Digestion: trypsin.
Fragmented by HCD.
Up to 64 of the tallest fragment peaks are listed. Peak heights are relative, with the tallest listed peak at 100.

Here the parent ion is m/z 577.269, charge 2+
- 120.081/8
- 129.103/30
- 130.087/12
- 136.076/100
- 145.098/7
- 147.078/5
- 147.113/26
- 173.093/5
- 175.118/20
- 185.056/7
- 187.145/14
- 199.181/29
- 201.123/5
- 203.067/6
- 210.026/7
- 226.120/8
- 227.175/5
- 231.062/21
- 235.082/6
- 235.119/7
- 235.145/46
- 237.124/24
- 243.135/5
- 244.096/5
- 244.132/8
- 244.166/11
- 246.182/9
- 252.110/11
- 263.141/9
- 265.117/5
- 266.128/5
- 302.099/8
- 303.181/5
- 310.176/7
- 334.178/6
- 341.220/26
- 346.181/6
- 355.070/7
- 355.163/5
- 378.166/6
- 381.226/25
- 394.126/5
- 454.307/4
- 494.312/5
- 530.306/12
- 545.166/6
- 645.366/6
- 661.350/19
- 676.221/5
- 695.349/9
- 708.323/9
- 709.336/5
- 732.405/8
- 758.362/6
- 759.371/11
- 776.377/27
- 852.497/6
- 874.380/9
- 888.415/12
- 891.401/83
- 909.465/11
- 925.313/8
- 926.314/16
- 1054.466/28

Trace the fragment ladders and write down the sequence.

The neutral mass calculated from the precursor m/z 577.269 and charge 2+ is 1152.523 Da.

With water plus a proton (19.018) as the starting point, the y ladder from the C-terminus reads:
y1 175.118: +156.100 = R
y2 303.181: +128.063 = Q
y4 530.306: +227.125 = possibly A + R, or L/I + N, or Q + V (order not shown)
y5 661.350: +131.044 = M
y6 776.377: +115.027 = D
y7 891.401: +115.024 = D
y8 1054.466: +163.065 = Y
How far from the last y ion to MH+? 99.06 = V

Stepping through the b ions from the N-terminus, beginning from a proton (1.007):
b2 263.141: +262.134 = possibly V + Y (order not shown)
b3 378.166: +115.025 = D

These steps get as far as VYDDM[gap 227.125]QR, leaving the gaps open.

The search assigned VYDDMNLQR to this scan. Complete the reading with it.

- NL: calculated 227.127, observed 227.125
Calculated mass 1152.523 Da; observed 1152.523 Da.

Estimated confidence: 0.99
Labelled peaks: {"136.076": "imm. Y", "175.118": "y1", "203.067": "internal-DD-CO", "231.062": "internal-DD", "235.145": "a2", "263.141": "b2", "303.181": "y2", "378.166": "b3", "394.126": "internal-YDD", "530.306": "y4", "661.350": "y5", "758.362": "y6-H2O", "776.377": "y6", "874.380": "y7-NH3", "891.401": "y7", "1054.466": "y8"}